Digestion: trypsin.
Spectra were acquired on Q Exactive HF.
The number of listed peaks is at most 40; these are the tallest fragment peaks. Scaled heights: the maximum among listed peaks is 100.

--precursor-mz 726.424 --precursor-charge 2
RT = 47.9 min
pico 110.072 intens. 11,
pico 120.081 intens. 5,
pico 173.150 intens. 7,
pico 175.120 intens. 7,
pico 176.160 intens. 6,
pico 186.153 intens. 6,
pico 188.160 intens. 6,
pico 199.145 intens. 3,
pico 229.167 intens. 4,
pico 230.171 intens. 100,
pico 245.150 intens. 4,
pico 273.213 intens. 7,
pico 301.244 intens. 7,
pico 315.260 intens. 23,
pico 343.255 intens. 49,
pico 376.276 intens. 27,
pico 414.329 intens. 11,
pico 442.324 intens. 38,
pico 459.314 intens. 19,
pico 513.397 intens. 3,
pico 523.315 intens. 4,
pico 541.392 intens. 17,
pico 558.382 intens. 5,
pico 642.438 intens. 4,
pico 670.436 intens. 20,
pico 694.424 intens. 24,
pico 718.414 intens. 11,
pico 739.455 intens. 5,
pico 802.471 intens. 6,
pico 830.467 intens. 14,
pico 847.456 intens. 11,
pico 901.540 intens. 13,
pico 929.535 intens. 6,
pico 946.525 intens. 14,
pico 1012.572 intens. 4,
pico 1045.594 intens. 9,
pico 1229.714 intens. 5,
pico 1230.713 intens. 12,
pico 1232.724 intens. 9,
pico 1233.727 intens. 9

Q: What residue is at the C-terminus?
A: K = lysine.

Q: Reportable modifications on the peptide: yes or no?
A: Yes, list a TMT 6/10/11-plex tag on the N-terminus, carbamidomethylation on C5, oxidation on M7 and a TMT 6/10/11-plex tag on K8.

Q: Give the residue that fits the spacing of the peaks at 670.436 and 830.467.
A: Here the gap is 160.031, a match for cysteine (C) with carbamidomethylation with its residue mass of 160.031.

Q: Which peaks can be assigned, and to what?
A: 376.28 is y(1) +K(+229.16) | 523.32 is y(2) +M(+15.99) | 343.26 is b(1) +(+229.16)-L | 442.32 is b(2) +V | 541.39 is b(3) +V | 670.44 is b(4) +E | 830.47 is b(5) +C(+57.02) | 929.54 is b(6) +V | 459.31 is y(2)-CH4SO | 558.38 is y(3)-CH4SO | 718.41 is y(4)-CH4SO | 847.46 is y(5)-CH4SO | 946.53 is y(6)-CH4SO | 1045.59 is y(7)-CH4SO | 1012.57 is b(7)-CH4SO | 315.26 is a(1) | 414.33 is a(2) | 513.40 is a(3) | 642.44 is a(4) | 802.47 is a(5) | 901.54 is a(6) | 694.42 is p-CH4SO++ | 230.17 is cleaved tag

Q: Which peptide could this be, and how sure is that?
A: (+229.16)-LVVEC(+57.02)VM(+15.99)K(+229.16)
Chance of being right: 99%

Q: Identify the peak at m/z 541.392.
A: The peak at m/z 541.392 comes from b(3), that is, the first 3 residues (LVV), charge 1+.

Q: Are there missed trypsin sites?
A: No missed sites.

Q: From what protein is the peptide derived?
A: Fatty acid-binding protein, adipocyte (Fabp4, P04117), residues 114 to 121.

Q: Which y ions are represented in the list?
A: y1 and y2.